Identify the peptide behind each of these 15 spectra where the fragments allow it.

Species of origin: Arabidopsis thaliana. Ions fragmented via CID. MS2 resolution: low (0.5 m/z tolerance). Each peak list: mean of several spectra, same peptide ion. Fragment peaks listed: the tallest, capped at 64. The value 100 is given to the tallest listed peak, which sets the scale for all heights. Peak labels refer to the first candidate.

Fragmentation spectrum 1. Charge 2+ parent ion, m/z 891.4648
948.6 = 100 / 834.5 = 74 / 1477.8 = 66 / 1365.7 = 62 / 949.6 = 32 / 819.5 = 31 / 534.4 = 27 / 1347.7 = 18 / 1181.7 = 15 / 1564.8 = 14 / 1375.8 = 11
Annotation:
819.5,y7
834.5,b5
948.6,y8
949.6,y8 13C
1181.7,a8
1347.7,y12-NH3
1477.8,b11-NH3
Peptide call: (itraq8)-IN(deam)GEDEVFIGDIR [tentative, 60%]

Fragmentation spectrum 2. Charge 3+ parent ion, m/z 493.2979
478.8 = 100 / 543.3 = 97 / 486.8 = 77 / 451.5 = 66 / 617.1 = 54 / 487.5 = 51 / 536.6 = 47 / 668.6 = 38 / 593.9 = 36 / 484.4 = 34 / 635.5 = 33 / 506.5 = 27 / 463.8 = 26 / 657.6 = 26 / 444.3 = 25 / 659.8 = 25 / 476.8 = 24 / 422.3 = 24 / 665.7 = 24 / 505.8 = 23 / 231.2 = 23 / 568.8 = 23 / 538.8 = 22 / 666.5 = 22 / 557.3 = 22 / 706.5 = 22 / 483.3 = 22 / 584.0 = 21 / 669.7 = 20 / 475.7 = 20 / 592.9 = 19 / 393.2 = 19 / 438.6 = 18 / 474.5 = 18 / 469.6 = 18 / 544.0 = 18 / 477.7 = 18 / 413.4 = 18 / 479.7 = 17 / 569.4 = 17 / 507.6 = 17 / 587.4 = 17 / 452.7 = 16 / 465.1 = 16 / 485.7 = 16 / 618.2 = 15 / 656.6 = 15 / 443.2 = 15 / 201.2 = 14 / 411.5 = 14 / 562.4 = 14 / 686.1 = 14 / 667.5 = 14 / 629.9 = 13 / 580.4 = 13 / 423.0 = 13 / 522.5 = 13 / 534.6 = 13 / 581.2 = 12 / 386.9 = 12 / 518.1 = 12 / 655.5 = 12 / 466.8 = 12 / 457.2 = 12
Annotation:
393.2,y3
422.3,b5++
486.8,b6++
506.5,y4
543.3,b7++
617.1,b8++
635.5,y5
706.5,y6
Peptide call: (itraq8)-RIPTAELFAR [confident, 99%]
Molecular formula: C60[13C]7H112N19[15N]O17
Intensity explained: 22%
Stretches of unproven order: R1-T4, A9-R10

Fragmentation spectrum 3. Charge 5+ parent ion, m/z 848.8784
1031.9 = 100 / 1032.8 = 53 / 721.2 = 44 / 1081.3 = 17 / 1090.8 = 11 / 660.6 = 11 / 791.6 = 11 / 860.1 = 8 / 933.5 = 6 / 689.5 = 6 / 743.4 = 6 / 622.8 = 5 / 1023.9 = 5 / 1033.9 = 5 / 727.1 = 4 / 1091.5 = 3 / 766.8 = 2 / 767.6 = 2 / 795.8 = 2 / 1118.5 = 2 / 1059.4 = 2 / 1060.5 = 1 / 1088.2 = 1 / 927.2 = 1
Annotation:
743.4,y7
766.8,b11++
791.6,y12++
860.1,b13++
1031.9,y17++
1081.3,b17-H2O++
Peptide call: (itraq8)-FSDGHIVPDFIADFISIPNGVLPPVLK(itraq8)PGVDISR [tentative, 60%]

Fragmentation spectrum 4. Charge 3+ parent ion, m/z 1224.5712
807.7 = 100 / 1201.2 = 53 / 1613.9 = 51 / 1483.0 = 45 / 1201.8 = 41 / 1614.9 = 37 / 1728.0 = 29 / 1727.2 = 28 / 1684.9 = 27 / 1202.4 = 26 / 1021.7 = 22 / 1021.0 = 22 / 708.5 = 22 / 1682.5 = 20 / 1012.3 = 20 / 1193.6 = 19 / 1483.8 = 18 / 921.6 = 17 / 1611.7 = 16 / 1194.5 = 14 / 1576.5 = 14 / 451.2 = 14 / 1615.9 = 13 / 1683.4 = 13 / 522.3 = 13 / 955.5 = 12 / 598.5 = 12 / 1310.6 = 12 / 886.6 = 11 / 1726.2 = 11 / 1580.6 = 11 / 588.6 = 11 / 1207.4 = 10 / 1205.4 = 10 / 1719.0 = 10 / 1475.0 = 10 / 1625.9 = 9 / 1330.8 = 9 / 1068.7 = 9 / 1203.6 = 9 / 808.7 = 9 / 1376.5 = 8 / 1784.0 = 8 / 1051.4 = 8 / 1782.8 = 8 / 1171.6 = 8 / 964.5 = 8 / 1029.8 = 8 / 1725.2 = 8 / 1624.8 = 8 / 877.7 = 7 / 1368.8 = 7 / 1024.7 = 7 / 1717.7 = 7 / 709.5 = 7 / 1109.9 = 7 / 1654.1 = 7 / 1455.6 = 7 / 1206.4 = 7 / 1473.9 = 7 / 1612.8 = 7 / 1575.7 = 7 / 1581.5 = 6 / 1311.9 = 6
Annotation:
451.2,y1
522.3,y2
598.5,b10++
708.5,y3
709.5,y3 13C
807.7,y4 or y10++
877.7,b16-H2O++
886.6,b16++
921.6,y5
964.5,b18-H2O++
1021.0,b19-H2O++
1024.7,y14++
1029.8,b19++
1051.4,b8
1068.7,y6
1109.9,y16++
1171.6,b21++
1310.6,b11
1330.8,y8
1368.8,y22++
1376.5,b24++
1473.9,b26-H2O++
1483.0,b26++ or y24++
1575.7,b27++
1613.9,y10
1614.9,y10 13C
1624.8,b15
1625.9,b15 13C
1727.2,y11
1728.0,y11 13C
Peptide call: (itraq8)-GGC(cam)GADNDSGDGSGLM(ox)SSIPWDFFNVWAK(itraq8) [fairly confident, 95%]
Molecular formula: C146[13C]14H235N41[15N]2O52S2
Intensity explained: 52%
Stretches of unproven order: G1-N7, S9-G10, G12-S13, G14-L15, P20-W21, D22-F23, N25-V26

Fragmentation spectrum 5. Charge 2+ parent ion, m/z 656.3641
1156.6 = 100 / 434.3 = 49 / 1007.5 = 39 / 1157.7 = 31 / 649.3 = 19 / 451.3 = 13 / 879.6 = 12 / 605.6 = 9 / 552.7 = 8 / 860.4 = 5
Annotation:
434.3,b1
860.4,y9-H2O
1156.6,b9
1157.7,b9 13C
Peptide call: (itraq8)-EVDVPVVGGH [tentative, 60%]

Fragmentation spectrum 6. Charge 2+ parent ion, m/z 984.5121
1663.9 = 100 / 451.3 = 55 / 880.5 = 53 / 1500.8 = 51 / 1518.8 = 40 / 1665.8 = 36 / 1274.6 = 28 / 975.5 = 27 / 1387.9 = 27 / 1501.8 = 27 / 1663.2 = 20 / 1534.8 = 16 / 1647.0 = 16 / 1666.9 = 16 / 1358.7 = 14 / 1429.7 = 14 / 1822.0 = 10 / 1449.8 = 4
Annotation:
451.3,y1
880.5,y6
975.5,p-H2O++
1274.6,b8
1358.7,b9-NH3
1429.7,b10-NH3
1500.8,y11
1501.8,y11 13C
Peptide call: (itraq8)-YDYENVDATAAK(itraq8) [fairly confident, 90%]
Molecular formula: C73[13C]14H134N20[15N]2O29
Intensity explained: 48%
Stretches of unproven order: D2-V6, D7-A8, T9-A11

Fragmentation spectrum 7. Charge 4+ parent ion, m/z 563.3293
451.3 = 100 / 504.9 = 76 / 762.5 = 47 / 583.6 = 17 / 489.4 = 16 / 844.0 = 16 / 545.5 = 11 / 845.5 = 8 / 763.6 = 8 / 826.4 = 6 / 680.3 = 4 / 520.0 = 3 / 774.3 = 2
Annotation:
451.3,y1
489.4,b2
504.9,b7++
762.5,b5
763.6,b5 13C
844.0,b14++
845.5,y5
Peptide call: (itraq8)-LASGEVFGPDQPIALK(itraq8) [fairly confident, 90%]
Molecular formula: C89[13C]14H168N24[15N]2O29
Intensity explained: 86%
Stretches of unproven order: L1-A2, S3-E5, V6-F7, G8-Q11, P12-A14

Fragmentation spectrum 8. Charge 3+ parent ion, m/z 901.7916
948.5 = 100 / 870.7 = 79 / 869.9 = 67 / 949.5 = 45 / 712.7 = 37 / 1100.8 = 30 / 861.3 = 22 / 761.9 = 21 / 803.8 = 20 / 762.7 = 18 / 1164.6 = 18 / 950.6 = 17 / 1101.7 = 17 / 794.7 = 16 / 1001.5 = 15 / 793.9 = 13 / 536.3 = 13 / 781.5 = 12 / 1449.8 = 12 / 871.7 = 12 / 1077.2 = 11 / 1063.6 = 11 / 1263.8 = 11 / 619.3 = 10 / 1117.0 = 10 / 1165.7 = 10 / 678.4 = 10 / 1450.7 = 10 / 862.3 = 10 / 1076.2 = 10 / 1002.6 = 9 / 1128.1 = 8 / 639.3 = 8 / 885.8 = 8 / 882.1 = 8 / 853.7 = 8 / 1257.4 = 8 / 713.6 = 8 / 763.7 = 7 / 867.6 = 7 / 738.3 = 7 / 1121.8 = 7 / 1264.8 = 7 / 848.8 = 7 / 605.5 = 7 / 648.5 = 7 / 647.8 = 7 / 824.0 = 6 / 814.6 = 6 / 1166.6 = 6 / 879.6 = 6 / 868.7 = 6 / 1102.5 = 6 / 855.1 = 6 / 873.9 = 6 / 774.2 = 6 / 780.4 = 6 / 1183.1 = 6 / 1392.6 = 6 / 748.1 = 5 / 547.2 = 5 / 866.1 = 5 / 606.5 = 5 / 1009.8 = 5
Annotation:
536.3,y4
678.4,b3-NH3
793.9,y14++
869.9,b13-NH3++ or b13-H2O++
948.5,y8
949.5,y8 13C
1001.5,b6-NH3
1002.6,b6-NH3 13C
1063.6,y9
1164.6,y10
1165.7,y10 13C
1263.8,y11
1264.8,y11 13C
1392.6,y12
1449.8,y13
1450.7,y13 13C
Peptide call: (itraq8)-QN(deam)M(ox)PLLVHGEVTDPSIDVFDR [leaning, 70%]; (itraq8)-Q(deam)NM(ox)PLLVHGEVTDPSIDVFDR [doubtful, 20%]
The peaks do not settle the modification site.

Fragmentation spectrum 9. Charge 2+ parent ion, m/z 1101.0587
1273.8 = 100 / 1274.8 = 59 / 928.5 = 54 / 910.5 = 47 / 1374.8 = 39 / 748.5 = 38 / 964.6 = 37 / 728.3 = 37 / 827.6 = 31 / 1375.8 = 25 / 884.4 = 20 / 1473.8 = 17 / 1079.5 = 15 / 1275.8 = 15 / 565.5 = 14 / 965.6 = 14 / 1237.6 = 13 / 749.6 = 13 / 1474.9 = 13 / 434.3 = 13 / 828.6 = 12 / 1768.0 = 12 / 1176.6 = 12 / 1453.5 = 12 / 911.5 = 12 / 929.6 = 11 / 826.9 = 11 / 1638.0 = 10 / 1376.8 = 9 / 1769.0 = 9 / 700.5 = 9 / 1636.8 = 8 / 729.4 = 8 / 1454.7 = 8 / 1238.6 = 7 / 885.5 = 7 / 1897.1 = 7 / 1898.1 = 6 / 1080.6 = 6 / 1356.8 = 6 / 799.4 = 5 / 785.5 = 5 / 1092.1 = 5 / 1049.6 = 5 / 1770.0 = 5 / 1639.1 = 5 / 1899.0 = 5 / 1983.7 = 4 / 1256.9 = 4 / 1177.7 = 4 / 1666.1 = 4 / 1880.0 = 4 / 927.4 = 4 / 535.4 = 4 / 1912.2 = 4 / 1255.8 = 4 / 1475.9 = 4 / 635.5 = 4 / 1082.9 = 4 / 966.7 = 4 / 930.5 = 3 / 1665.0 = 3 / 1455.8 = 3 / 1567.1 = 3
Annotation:
434.3,b1
565.5,b2
635.5,y5
700.5,a3
728.3,b3
729.4,b3 13C
748.5,y6
749.6,y6 13C
799.4,a4
827.6,b4
828.6,b4 13C
884.4,y15++
910.5,b5-H2O
911.5,b5-H2O 13C
928.5,b5
929.6,b5 13C
964.6,y8
965.6,y8 13C
1079.5,y9
1080.6,y9 13C
1092.1,p-H2O++
1176.6,y10
1177.7,y10 13C
1237.6,b8
1238.6,b8 13C
1255.8,y11-H2O
1256.9,y11-NH3
1273.8,y11
1274.8,y11 13C
1356.8,y12-H2O
1374.8,y12
1375.8,y12 13C
1453.5,b10
1454.7,b10 13C
1473.8,y13
1474.9,y13 13C
1636.8,y14
1638.0,y14 13C
1768.0,y15
1769.0,y15 13C
1912.2,b14-H2O
Peptide call: (itraq8)-EMYVTPPDTDIYSIPR [confident, 99%]
Molecular formula: C92[13C]7H153N22[15N]O31S
Intensity explained: 86%
Stretches of unproven order: T9-D10, Y12-R16

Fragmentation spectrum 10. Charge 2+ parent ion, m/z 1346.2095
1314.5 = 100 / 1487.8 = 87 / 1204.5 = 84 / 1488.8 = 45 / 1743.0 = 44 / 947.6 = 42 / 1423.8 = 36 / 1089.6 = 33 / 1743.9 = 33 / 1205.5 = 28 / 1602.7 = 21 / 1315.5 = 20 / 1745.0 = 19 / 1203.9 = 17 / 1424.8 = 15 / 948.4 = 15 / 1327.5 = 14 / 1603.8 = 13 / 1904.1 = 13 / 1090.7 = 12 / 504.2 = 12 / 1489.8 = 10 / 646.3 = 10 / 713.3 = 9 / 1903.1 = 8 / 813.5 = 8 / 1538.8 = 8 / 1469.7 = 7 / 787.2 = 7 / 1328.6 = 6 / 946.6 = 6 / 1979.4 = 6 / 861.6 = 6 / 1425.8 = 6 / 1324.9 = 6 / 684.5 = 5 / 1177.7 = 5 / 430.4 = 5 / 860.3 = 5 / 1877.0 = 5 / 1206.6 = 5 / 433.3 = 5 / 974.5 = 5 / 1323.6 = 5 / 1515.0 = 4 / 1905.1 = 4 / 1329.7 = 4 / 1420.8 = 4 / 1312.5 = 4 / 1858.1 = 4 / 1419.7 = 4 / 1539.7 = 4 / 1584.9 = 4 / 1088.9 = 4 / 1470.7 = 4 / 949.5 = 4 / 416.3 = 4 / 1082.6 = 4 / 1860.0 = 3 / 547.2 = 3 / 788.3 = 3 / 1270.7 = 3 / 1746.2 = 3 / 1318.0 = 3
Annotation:
430.4,y4
433.3,b1
504.2,b2
713.3,y7
860.3,y8
861.6,b5
946.6,a6
974.5,b6
1089.6,b7
1090.7,b7 13C
1177.7,y11
1204.5,b8
1205.5,b8 13C
1469.7,y14-H2O
1487.8,y14
1488.8,y14 13C
1602.7,y15
1603.8,y15 13C
Peptide call: (itraq8)-QAPFLLDDPNVGM(ox)LFPADAIAR [tentative, 45%]; (itraq8)-QAPFLLDDPNVGM(ox)IFPADAIAR [tentative, 45%]
These differ only by I and L, which have the same mass.

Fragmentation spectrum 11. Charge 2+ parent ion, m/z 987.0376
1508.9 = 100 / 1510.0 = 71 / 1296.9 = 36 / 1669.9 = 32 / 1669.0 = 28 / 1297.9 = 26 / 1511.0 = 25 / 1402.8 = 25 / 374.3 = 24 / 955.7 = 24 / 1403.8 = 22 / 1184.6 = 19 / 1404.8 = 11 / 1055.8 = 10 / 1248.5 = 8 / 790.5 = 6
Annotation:
790.5,b4
955.7,y9
1296.9,y12
1297.9,y12 13C
1402.8,b10
1403.8,b10 13C
1508.9,y14
1510.0,y14 13C
Peptide call: (itraq8)-C(cam)PDIEVAVVDISVPR [fairly confident, 90%]
Molecular formula: C79[13C]7H145N22[15N]O27S
Intensity explained: 66%
Stretches of unproven order: P2-D3, E5-V6, A7-D10, I11-R15

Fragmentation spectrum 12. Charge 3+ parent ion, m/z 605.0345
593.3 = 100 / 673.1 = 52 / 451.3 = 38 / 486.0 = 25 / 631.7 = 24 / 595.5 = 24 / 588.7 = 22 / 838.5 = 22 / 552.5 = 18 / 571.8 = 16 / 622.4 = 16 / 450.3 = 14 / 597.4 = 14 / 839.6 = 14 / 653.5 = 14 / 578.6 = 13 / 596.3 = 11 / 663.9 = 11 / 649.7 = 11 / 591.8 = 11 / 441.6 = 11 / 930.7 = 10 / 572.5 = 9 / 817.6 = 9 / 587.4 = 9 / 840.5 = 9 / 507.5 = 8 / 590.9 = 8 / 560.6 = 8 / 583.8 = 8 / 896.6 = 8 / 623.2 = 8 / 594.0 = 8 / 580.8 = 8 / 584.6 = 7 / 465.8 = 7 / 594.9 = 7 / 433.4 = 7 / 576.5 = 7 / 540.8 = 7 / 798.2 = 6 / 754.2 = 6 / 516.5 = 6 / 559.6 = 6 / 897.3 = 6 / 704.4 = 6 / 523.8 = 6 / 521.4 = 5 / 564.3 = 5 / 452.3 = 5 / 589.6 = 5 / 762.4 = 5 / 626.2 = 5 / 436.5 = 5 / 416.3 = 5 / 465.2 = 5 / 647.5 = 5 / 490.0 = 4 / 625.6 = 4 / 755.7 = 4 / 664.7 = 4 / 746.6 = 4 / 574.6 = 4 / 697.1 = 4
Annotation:
451.3,y1
452.3,y1 13C
507.5,b8-H2O++
552.5,y2
631.7,b10++ or y9-H2O++
653.5,y3
673.1,b11-H2O++
817.6,b6
930.7,b7
Peptide call: (itraq8)-TAGGLLLTETTK(itraq8) [fairly confident, 90%]
Molecular formula: C66[13C]14H141N19[15N]2O25
Intensity explained: 24%
Stretches of unproven order: T1-L6, T8-E9

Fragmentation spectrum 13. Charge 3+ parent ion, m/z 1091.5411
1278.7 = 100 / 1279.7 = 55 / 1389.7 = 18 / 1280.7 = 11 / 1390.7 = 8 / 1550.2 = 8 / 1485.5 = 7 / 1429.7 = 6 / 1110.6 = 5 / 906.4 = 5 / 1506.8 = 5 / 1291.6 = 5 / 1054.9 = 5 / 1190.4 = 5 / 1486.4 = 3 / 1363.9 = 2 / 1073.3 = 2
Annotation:
906.4,y8
1110.6,y10
1190.4,y21++
1278.7,y12
1279.7,y12 13C
1291.6,b8
1389.7,y13-NH3
1390.7,y13-NH3 13C
1485.5,b24++
1550.2,b25++
Peptide call: (itraq8)-ITMEDFLHAIYEVQPAFGASTDDLER [fairly confident, 90%]
Molecular formula: C139[13C]7H222N35[15N]O47S
Intensity explained: 87%
Stretches of unproven order: I1-D5, F6-H8, A9-Q14, P15-A16, F17-G18, A19-L24

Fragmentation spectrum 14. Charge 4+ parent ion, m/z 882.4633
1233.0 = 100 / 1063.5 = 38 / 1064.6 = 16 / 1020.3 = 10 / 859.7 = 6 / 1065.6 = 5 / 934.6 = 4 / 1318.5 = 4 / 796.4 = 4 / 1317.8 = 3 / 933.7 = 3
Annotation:
796.4,y7
1063.5,b6
1064.6,b6 13C
1233.0,y22++
1317.8,b20++
1318.5,b9
Peptide call: (itraq8)-VMQTWLPASTALLEM(ox)MIFHLPSPHTAQR [doubtful, 30%]; (itraq8)-VMQTWLPASTALLEMM(ox)IFHLPSPHTAQR [doubtful, 30%]
The peaks do not settle the modification site.

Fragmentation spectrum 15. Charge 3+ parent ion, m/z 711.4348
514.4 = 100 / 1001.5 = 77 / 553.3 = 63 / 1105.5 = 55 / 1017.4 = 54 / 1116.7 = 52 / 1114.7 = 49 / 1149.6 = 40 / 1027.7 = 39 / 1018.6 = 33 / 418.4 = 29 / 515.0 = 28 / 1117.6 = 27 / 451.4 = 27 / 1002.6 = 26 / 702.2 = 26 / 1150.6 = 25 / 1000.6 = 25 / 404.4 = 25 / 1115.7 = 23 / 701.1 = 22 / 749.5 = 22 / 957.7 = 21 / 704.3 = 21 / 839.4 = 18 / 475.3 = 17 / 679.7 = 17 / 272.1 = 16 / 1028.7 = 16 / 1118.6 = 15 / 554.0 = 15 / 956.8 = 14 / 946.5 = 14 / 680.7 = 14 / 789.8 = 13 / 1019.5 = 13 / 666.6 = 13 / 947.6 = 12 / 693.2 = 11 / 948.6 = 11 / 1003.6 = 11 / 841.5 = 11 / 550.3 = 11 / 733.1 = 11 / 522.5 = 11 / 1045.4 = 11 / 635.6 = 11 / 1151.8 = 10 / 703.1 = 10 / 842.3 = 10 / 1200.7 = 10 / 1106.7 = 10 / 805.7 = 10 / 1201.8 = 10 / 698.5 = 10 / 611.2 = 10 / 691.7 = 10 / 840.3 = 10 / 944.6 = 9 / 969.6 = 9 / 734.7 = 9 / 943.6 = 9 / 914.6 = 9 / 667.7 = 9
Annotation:
451.4,y1
514.4,y7++
522.5,y2
553.3,b9++
635.6,y3
749.5,b13++
841.5,b15++
1027.7,y7
1028.7,y7 13C
1105.5,b9
1106.7,b9 13C
Peptide call: (itraq8)-AASALSSNVPPVVLAK(itraq8) [fairly confident, 90%]
Molecular formula: C82[13C]14H166N24[15N]2O27
Intensity explained: 26%
Stretches of unproven order: A1-V9, P10-V13